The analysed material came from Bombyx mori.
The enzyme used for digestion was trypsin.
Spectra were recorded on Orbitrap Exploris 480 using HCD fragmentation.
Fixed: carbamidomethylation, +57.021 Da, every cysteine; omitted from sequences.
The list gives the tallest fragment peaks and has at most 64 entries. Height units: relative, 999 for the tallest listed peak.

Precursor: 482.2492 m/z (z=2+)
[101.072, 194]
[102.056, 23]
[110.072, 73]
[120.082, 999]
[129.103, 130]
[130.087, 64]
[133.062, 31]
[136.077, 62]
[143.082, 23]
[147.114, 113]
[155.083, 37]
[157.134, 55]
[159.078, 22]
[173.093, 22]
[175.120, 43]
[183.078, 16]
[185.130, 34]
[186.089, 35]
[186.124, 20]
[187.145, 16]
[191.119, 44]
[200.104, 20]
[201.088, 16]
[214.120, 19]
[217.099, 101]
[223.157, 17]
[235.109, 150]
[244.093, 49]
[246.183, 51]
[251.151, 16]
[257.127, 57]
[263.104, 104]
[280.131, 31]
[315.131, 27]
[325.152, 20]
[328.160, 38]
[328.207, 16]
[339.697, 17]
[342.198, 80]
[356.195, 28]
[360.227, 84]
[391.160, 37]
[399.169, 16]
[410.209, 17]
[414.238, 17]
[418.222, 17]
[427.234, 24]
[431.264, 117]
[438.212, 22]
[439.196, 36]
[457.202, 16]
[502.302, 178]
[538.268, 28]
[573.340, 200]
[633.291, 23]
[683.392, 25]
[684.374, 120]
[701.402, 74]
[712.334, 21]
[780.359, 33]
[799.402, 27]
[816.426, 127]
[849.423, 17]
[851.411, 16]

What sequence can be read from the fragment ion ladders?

Converting the precursor at m/z 482.2492 (2+) to neutral mass gives 962.484 Da.

We read the y series from the C-terminus, starting from water plus a proton (19.018):
y1 147.114: +128.096 = K
y2 246.183: +99.069 = V
y3 360.227: +114.044 = N
y4 431.264: +71.037 = A
y5 502.302: +71.038 = A
y6 573.340: +71.038 = A
y7 701.402: +128.062 = Q
y8 816.426: +115.024 = D
MH+ minus the last y ion: 147.07 = F

Starting from a proton (1.007), the b series reads from the N-terminus:
b2 263.104: +262.097 = a mass that would fit D + F, or M + M
b3 391.160: +128.056 = Q

For the matched peptide, FDQAAANVK, the calculated mass is 962.482 Da.

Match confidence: 0.99
Identified fragments: {"147.11": "y1", "246.18": "y2", "360.23": "y3", "431.26": "y4", "502.30": "y5", "573.34": "y6", "701.40": "y7", "816.43": "y8", "263.10": "b2", "391.16": "b3", "129.10": "y1-H2O", "130.09": "y1-NH3", "414.24": "y4-NH3", "684.37": "y7-NH3", "799.40": "y8-NH3", "235.11": "a2", "143.08": "internal-AA", "186.09": "internal-AN", "186.12": "internal-NV-CO", "200.10": "internal-QA", "214.12": "internal-NV", "244.09": "internal-DQ", "257.13": "internal-AAN", "315.13": "internal-DQA", "356.20": "internal-AANV", "101.07": "Q immonium", "120.08": "F immonium"}